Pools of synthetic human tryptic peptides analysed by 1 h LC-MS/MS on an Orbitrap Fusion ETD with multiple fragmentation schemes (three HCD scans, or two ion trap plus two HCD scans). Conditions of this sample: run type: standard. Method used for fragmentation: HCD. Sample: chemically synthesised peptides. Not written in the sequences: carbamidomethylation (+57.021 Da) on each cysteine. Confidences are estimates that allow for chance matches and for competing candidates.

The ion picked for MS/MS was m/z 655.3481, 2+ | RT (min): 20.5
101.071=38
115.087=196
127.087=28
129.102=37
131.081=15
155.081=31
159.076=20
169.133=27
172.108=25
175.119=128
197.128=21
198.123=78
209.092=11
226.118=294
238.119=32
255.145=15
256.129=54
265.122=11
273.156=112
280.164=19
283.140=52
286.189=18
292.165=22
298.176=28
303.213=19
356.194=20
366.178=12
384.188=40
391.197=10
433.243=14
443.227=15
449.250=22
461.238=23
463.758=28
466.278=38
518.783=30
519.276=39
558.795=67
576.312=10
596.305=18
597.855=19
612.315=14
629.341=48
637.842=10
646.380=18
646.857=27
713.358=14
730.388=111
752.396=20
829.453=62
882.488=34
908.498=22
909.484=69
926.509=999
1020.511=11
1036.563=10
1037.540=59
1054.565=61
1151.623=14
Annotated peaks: {"175.119": "y1 +R", "303.213": "y2 +K", "466.278": "y3 +Y", "629.341": "y4 +Y", "730.388": "y5 +T", "829.453": "y6 +V", "926.509": "y7 +P", "463.758": "y7++", "1054.565": "y8 +Q", "1151.623": "y9 +P", "576.312": "y9++", "159.076": "b2 +TG", "256.129": "b3 +P", "384.188": "b4 +Q", "286.189": "y2-NH3", "449.250": "y3-NH3", "612.315": "y4-NH3", "713.358": "y5-NH3", "908.498": "y7-H2O", "909.484": "y7-NH3", "1036.563": "y8-H2O", "1037.540": "y8-NH3", "518.783": "y8-H2O++", "519.276": "y8-NH3++", "238.119": "b3-H2O", "366.178": "b4-H2O", "131.081": "a2", "356.194": "a4", "127.087": "int. GP-CO", "155.081": "int. GP", "169.133": "int. PV-CO", "197.128": "int. PV", "198.123": "int. PQ-CO", "226.118": "int. PQ", "280.164": "int. PVT-H2O", "283.140": "int. GPQ", "292.165": "int. YK", "298.176": "int. PVT", "461.238": "int. PVTY", "752.396": "int. PVTYYK", "101.071": "Q immonium"}
Interpretation: TGPQPVTYYKR (confidence 99%)
Modifications: none | Formula: C60H92N16O17 | Calculated mass: 1308.6826 Da | Order not shown by the fragments: T1-G2